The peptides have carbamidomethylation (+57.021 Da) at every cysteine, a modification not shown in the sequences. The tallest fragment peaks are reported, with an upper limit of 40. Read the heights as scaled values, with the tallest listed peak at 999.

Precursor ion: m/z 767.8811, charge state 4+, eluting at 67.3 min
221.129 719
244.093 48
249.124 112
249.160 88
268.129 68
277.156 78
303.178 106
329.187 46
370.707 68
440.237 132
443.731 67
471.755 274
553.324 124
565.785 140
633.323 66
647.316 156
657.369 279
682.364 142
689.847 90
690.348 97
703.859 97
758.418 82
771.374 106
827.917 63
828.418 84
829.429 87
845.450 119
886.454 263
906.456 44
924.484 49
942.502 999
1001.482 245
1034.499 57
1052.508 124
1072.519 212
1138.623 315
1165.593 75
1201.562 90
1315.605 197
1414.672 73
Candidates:
- TFGDGVIHVSHIDYLVNEADGFELHQR, high
Modifications: none
Chemical formula: C137H202N38O43
Theoretical neutral mass: 3067.4788 Da
Mass error: +5.4 ppm
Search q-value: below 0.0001
Order not shown by the fragments: T1-F2, G3-I7, H8-D13, Q26-R27
Assigned peaks: {"303.178": "y2 +QR", "440.237": "y3 +H", "553.324": "y4 +L", "682.364": "y5 +E", "829.429": "y6 +F", "886.454": "y7 +G", "443.731": "y7²⁺", "1001.482": "y8 +D", "1072.519": "y9 +A", "1201.562": "y10 +E", "1315.605": "y11 +N", "1414.672": "y12 +V", "249.124": "b2 +TF", "690.348": "b7", "689.847": "b13²⁺", "771.374": "b14²⁺ +Y", "827.917": "b15²⁺ +L", "221.129": "a2", "244.093": "NE internal", "249.160": "YL-CO internal", "277.156": "YL internal", "828.418": "b15²⁺ iso1"}

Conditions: Digested with trypsin. Fragmentation = HCD.